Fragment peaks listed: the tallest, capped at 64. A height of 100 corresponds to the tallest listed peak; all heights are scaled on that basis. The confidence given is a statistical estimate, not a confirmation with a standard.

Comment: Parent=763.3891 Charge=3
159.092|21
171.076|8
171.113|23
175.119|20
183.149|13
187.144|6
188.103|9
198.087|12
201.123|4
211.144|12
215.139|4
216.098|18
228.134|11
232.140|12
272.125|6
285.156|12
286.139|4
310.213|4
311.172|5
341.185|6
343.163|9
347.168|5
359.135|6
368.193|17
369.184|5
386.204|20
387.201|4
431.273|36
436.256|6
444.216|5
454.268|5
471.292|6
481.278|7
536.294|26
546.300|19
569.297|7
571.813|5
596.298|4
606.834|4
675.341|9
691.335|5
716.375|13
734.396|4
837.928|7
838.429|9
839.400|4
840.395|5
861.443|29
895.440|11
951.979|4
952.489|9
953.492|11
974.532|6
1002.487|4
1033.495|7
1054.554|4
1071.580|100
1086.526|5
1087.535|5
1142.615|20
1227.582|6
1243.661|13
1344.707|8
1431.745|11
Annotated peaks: [(159.092, "imm W"), (171.113, "b2"), (175.119, "y1"), (183.149, "internal-PI-CO"), (187.144, "internal-TL-CO"), (188.103, "internal-NT-CO"), (198.087, "internal-NT-H2O"), (211.144, "internal-PI"), (215.139, "internal-TL"), (216.098, "internal-NT"), (228.134, "internal-LN"), (285.156, "b3"), (286.139, "internal-LDG"), (310.213, "internal-PIV"), (359.135, "internal-DGW"), (368.193, "b4-H2O"), (386.204, "b4"), (431.273, "y4"), (481.278, "b5-H2O"), (536.294, "y10 2+"), (546.300, "y5"), (571.813, "y11 2+"), (596.298, "b6-H2O"), (675.341, "y6"), (716.375, "y14 2+"), (837.928, "y16 2+"), (838.429, "y16 2+ iso1"), (839.400, "b8-H2O"), (840.395, "b8-NH3"), (861.443, "y8"), (895.440, "y17 2+"), (951.979, "y18 2+"), (952.489, "y18 2+ iso1"), (974.532, "y9"), (1054.554, "y10-NH3"), (1071.580, "y10"), (1142.615, "y11"), (1243.661, "y12"), (1344.707, "y13"), (1431.745, "y14")]
Hits:
* GLNTLDGWSTTAPIVSEN(deam)GAKR - high, 99%
Precursor mass error: +0.5 ppm | Intensity explained: 80% | Bond coverage: 16 of 21 | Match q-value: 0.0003 | Precursor neutral mass: 2287.145 Da | Order not fixed by the main ion series: G1-L2, G7-W8, V15-S16, G19-K21

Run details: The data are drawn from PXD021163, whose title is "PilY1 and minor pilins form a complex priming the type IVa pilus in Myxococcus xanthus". Taxonomy: Myxococcus xanthus DK 1622. Experimental condition: strain: DK1622 derivative. Digestion of the proteins employed trypsin. The peptides were measured on Q Exactive.